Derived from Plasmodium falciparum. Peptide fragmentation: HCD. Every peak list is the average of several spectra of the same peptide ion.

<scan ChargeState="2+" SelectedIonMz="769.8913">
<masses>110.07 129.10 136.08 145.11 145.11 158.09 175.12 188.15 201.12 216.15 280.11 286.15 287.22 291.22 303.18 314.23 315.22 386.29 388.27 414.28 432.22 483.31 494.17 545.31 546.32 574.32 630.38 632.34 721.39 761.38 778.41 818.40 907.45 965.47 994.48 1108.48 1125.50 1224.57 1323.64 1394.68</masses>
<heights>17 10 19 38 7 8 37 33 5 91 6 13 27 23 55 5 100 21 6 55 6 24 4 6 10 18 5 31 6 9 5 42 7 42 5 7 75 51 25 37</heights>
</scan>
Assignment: (itraq4)-AVVC(cam)FGESLEQR (prob. 0.99)
Mods: an iTRAQ 4-plex tag on the N-terminus and carbamidomethylation on C4
Elemental formula: C63[13C]3H107N18[15N]O21S
Monoisotopic mass: 1537.7681 Da
Matched intensity: 84%
Taxon: Plasmodium falciparum
Fragment matches:
whole tag: 145.11
y1-NH3: 158.09
y1: 175.12
a1: 188.15
internal SL: 201.12
b1: 216.15
y2-NH3: 286.15
a2: 287.22
y2: 303.18
b2: 315.22
a3: 386.29
b3: 414.28
y3: 432.22
internal C(cam)FGE: 494.17
y4: 545.31
a4: 546.32
b4: 574.32
y5: 632.34
b5: 721.39
y6: 761.38
b6: 778.41
y7: 818.40
b7: 907.45
y8: 965.47
b8: 994.48
y9-NH3: 1108.48
y9: 1125.50
y10: 1224.57
y11: 1323.64